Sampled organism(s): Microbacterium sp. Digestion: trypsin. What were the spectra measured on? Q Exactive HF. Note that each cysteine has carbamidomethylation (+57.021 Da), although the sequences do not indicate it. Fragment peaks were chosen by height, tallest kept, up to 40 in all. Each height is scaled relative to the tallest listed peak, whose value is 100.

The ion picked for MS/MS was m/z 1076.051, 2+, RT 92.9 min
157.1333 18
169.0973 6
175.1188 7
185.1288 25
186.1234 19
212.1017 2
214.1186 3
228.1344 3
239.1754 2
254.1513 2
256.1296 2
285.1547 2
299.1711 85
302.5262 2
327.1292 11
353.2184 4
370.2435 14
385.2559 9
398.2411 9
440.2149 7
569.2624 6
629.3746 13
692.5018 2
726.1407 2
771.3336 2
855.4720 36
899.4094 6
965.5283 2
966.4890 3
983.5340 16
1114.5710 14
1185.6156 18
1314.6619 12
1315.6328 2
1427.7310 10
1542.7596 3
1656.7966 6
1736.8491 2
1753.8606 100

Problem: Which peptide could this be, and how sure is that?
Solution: ALNVPNDLEAMQPEPFPLR
Confidence in the match: 99%

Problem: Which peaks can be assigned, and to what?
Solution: [(157.1333, "a2"), (175.1188, "y1"), (185.1288, "b2"), (186.1234, "internal NV-CO"), (212.1017, "internal PN"), (214.1186, "internal NV"), (228.1344, "internal LN"), (299.1711, "b3"), (327.1292, "internal PND"), (370.2435, "a4"), (385.2559, "y3"), (398.2411, "b4"), (440.2149, "internal PNDL"), (629.3746, "y5"), (855.4720, "y7"), (965.5283, "y8-H2O"), (966.4890, "b9"), (983.5340, "y8"), (1114.5710, "y9"), (1185.6156, "y10"), (1314.6619, "y11"), (1427.7310, "y12"), (1542.7596, "y13"), (1656.7966, "y14"), (1736.8491, "y15-NH3"), (1753.8606, "y15")]

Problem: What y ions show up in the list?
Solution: y1, y3, y5, y7, y8, y9, y10, y11, y12, y13, y14 and y15.

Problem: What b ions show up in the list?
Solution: b2, b3, b4 and b9.

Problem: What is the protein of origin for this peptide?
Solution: SGNH/GDSL hydrolase family protein (F6W70_08090, A0AAD3ZZT0, Microbacterium maritypicum), residues 207 to 225; number of other genes with the same peptide: 2.